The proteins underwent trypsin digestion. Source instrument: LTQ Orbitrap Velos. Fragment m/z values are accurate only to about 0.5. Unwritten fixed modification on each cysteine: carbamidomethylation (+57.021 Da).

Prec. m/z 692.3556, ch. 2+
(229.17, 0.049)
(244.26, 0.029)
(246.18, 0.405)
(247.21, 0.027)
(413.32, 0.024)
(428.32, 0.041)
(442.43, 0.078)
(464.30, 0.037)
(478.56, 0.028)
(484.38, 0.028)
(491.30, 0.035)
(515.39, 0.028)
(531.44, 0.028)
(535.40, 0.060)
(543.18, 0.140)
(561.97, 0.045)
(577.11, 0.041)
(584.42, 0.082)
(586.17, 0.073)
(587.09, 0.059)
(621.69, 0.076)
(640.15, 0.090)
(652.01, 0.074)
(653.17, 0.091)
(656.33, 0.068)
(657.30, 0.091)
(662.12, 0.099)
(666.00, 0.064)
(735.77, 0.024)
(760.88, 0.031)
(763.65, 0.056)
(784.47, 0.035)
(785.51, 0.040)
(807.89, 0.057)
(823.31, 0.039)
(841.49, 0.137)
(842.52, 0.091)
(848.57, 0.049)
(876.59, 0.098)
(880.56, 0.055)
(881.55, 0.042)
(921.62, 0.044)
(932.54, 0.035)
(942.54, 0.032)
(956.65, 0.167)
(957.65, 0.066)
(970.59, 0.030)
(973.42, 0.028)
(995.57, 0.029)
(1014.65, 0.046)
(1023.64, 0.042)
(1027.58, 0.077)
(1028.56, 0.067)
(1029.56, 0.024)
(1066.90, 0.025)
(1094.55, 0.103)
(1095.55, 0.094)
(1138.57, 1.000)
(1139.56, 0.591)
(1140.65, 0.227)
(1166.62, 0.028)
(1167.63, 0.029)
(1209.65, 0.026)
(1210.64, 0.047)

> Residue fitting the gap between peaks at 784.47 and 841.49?
Here the gap is 57.02, a match for glycine (G) with its residue mass of 57.02.

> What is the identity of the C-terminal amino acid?
Arginine [R].

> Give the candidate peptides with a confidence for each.
* TVRGEGYLFDAR (confidence 0.99)

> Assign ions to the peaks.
[(229.17, "y2-NH3"), (246.18, "y2"), (491.30, "y4-NH3"), (515.39, "a5"), (543.18, "b5"), (784.47, "y6"), (841.49, "y7"), (842.52, "y7+i"), (848.57, "a8"), (876.59, "b8"), (970.59, "y8"), (995.57, "a9"), (1023.64, "b9"), (1027.58, "y9"), (1138.57, "b10"), (1139.56, "b10+i"), (1166.62, "y10-NH3"), (1209.65, "b11")]

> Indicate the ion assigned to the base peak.
Ion b10 is the peak at m/z 1138.57: the first 10 residues (TVRGEGYLFD), charge 1+.

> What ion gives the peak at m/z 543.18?
That's b5 at m/z 543.18, in other words the first 5 residues (TVRGE), charge 1+.